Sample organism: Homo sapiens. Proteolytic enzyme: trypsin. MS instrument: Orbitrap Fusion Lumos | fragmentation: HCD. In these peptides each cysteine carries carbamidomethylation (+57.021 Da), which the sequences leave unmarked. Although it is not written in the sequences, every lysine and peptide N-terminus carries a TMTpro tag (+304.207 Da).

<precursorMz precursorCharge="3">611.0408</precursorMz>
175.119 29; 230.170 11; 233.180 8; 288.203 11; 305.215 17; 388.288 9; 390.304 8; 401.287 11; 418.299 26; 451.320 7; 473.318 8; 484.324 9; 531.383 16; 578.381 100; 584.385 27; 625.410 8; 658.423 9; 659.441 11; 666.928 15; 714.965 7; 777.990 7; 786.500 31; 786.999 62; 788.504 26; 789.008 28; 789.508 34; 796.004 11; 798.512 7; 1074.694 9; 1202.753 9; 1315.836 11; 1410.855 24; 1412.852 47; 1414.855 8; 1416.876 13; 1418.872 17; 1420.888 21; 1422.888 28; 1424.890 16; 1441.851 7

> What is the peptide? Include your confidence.
1. LLQSAKT[Phospho]ILR (very likely)

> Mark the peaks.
{"175.12": "y1", "288.20": "y2", "305.22": "tag ion", "390.30": "a1", "401.29": "y3", "418.30": "b1", "484.32": "y4-H3PO4", "531.38": "b2", "578.38": "p-H3PO4+++", "625.41": "b6++", "658.42": "y9-H3PO4++", "659.44": "b3", "666.93": "b7-H3PO4++", "1074.69": "y7-H3PO4", "1202.75": "y8-H3PO4", "1315.84": "y9-H3PO4"}